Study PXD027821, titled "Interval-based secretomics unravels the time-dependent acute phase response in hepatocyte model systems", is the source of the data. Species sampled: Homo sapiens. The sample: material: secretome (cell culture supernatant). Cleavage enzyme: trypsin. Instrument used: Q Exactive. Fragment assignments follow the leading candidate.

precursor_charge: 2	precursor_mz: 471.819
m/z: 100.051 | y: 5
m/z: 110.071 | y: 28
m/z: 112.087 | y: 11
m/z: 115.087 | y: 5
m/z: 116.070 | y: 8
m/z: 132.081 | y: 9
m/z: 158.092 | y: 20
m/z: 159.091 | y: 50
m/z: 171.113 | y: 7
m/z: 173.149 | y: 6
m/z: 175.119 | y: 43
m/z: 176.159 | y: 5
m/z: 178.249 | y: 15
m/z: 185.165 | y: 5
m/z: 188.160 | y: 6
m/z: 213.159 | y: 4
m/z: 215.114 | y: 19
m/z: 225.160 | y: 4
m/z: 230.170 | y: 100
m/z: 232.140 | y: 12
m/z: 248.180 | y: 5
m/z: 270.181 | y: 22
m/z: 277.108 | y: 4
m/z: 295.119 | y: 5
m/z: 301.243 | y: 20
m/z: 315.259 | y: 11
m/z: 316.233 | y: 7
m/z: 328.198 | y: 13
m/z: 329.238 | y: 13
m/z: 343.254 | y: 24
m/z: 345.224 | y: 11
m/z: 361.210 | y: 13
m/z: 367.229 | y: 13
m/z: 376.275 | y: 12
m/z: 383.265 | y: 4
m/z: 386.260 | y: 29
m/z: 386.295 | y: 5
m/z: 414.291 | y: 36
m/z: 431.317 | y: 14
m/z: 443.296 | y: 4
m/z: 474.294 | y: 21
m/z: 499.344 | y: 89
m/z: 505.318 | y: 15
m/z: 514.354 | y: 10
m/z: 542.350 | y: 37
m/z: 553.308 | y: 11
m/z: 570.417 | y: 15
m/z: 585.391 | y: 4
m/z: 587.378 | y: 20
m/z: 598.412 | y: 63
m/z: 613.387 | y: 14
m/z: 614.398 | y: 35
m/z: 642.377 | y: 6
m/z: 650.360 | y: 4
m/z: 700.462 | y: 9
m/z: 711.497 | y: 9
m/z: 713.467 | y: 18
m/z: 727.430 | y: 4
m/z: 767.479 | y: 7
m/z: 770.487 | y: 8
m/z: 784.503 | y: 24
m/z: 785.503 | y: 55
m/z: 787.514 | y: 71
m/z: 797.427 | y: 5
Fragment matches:
175.12: y1 +R
232.14: y2 +G
345.22: y3 +I
614.40: y6 +GIV
329.24: b1 +[+229.1629]-V
386.26: b2 +G
499.34: b3 +I
598.41: b4 +V
711.50: b5 +I
158.09: y1-NH3
215.11: y2-NH3
328.20: y3-NH3
301.24: a1
570.42: a4
270.18: internal GIV
383.27: internal GIVI
112.09: Imm-R-NH3
230.17: whole tag
Candidate peptides:
* [+229.1629]-VGIVIGR (0.70)
* [+229.1629]-VGLVIGR (0.25)
Observed mass: 941.623 Da